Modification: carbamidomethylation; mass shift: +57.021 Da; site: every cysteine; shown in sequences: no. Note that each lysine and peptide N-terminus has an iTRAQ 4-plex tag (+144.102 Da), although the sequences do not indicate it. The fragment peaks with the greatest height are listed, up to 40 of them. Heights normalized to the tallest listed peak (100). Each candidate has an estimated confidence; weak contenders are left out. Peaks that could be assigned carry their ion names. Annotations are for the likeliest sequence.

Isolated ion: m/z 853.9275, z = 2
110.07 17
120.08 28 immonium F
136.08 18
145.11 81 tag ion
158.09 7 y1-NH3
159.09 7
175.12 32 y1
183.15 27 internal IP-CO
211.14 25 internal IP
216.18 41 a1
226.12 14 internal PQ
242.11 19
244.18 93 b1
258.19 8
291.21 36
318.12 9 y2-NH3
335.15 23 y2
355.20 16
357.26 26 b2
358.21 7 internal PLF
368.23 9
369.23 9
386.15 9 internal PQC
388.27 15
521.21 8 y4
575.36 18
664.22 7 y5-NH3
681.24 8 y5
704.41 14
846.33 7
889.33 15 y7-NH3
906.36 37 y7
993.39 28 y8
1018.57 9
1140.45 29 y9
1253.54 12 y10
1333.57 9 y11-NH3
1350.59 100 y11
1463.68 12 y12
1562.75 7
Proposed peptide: VIPLFSPQCGECR
Est. probability: 99%
Chemical formula: C71[13C]3H119N20[15N]O21S2
Precursor error: +0.2 ppm
Intensity explained: 77%
Bond coverage: 10 of 12
Taxon: Mus musculus
Precursor neutral mass: 1705.840 Da

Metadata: Species: Mus musculus. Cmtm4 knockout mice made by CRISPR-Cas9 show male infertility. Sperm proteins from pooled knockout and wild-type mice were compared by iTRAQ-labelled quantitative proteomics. Experimental condition: material: sperm; itraq mix: Cmtm4 knockout and wild type. Digest: trypsin. Acquired on Q Exactive.